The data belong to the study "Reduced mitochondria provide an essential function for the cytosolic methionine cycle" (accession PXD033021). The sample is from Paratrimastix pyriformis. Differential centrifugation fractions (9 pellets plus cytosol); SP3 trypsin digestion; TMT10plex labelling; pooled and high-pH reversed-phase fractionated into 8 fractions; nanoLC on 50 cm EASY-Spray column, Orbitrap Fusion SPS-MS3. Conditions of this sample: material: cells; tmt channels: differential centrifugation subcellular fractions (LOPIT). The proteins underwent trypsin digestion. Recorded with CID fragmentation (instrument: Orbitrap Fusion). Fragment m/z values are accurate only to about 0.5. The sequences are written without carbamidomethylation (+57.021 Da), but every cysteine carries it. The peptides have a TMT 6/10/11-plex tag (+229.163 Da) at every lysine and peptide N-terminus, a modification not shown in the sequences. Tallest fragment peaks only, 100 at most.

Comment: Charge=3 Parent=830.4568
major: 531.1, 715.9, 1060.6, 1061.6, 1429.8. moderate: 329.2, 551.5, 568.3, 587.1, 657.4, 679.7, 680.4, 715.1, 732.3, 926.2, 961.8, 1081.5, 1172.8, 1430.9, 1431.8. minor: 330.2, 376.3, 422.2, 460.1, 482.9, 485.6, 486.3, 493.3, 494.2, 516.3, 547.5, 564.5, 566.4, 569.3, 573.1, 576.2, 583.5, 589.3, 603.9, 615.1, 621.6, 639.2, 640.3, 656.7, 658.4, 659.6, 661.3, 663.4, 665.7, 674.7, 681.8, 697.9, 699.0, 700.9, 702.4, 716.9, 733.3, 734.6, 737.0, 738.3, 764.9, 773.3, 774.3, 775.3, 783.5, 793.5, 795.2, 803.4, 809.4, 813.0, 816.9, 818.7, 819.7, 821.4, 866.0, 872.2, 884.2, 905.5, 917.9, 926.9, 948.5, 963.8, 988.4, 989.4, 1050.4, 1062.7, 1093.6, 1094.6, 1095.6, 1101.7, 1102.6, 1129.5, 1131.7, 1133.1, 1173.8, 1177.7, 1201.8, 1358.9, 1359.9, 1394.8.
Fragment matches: y3 at 329.2 | y11++ at 531.1 | b8++ at 551.5 | y12++ at 566.4 | y6 at 568.3 | y6 iso1 at 569.3 | b9++ at 587.1 | b4 at 657.4 | b4 iso1 at 658.4 | y13++ at 659.6 | b11++ at 715.9 | b15++ at 926.2 | b16++ at 961.8 | y11 at 1060.6 | y11 iso1 at 1061.6 | b19++ at 1081.5 | b8 at 1101.7 | b8 iso1 at 1102.6 | y12 at 1131.7 | b9 at 1172.8 | b9 iso1 at 1173.8 | b11 at 1429.8 | b11 iso1 at 1430.9
Proposed sequence: AEQVPSFIAWAPPQVAPAAPGR
Match confidence: 0.99
Intensity explained: 61%; Bond coverage: 8 of 21; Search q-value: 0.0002; Protein: Clathrin heavy chain (PAPYR_3055, A0ABQ8UVL9); Residues: 149-170; Protein's organism: Paratrimastix pyriformis